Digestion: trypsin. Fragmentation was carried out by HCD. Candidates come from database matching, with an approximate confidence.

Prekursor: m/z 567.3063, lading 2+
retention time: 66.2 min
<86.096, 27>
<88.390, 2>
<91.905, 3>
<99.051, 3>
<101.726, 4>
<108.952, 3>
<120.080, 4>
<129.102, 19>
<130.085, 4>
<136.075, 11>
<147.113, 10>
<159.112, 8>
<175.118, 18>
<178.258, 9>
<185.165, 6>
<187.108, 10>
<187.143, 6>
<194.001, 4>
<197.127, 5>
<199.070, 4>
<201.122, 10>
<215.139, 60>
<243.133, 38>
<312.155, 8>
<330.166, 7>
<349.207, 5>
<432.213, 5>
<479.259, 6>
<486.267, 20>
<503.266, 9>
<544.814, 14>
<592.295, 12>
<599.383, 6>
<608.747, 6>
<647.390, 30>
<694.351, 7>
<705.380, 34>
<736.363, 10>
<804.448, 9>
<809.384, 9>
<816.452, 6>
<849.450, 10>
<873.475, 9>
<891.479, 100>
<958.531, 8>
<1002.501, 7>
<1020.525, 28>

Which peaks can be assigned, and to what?
891.479 -> y_8, 215.139 -> a_2, 243.133 -> b_2, 705.380 -> y_6, 1020.525 -> y_9, 86.096 -> immonium L/I, 129.102 -> y_1-18, 592.295 -> y_5, 187.108 -> SV internal, 147.113 -> y_1, 804.448 -> y_7, 873.475 -> y_8-18, 312.155 -> b_3-18, 159.112 -> SV-28 internal, 1002.501 -> y_9-18, 330.166 -> b_3, 349.207 -> y_3, 130.085 -> y_1-17

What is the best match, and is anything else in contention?
IESVLNETTK, near certain

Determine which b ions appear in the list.
b2 and b3.

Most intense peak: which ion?
At m/z 891.479: y_8, corresponding to the last 8 residues (SVLNETTK), charge 1+.